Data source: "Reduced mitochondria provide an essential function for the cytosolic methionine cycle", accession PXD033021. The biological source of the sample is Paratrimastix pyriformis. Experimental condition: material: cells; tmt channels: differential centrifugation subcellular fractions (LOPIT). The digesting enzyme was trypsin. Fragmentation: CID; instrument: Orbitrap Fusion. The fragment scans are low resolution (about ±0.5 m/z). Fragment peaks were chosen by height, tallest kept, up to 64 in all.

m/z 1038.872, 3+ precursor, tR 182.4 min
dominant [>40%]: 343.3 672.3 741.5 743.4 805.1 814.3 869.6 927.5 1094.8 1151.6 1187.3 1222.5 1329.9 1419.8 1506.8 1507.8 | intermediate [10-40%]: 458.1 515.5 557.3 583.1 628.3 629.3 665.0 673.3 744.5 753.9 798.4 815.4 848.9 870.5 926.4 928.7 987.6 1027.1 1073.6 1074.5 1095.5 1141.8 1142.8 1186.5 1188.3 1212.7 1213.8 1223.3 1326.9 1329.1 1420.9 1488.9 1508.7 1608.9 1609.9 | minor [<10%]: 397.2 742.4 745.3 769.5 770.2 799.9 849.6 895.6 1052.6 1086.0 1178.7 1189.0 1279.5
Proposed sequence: (+229.16)-TLALLGAGFDC(+57.02)ASPGEIADVLAADVDPAR
Match confidence: high
Other possibilities: none close
Modified residues: a TMT 6/10/11-plex tag on the N-terminus and carbamidomethylation on C11 | Elemental formula: C133[13C]4H221N34[15N]O45S | Calculated monoisotopic mass: 3113.5906 Da | Bond coverage: 19 of 28 | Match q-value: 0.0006 | Species: Paratrimastix pyriformis | Measured neutral mass: 3113.594 Da
Ion assignments: {"343.3": "y3", "458.1": "y4", "515.5": "b3", "557.3": "y5", "628.3": "b4", "672.3": "y6", "673.3": "y6 13C", "741.5": "b5", "742.4": "b5 13C", "743.4": "y7", "744.5": "y7 13C", "753.9": "b13++", "798.4": "b6", "805.1": "y16++", "814.3": "y8", "815.4": "y8 13C", "848.9": "y17++", "869.6": "b7", "870.5": "b7 13C", "895.6": "b16++", "926.4": "b8", "927.5": "y9", "928.7": "y9 13C", "987.6": "b18++", "1073.6": "b9", "1074.5": "b9 13C", "1095.5": "y21++", "1141.8": "y11", "1142.8": "y11 13C", "1178.7": "y24-H2O++", "1186.5": "b22++", "1212.7": "y12", "1222.5": "b23++", "1279.5": "b24++", "1329.1": "b25++", "1419.8": "b12", "1420.9": "b12 13C", "1488.9": "b13-H2O", "1506.8": "b13", "1507.8": "b13 13C", "1608.9": "y16", "1609.9": "y16 13C"}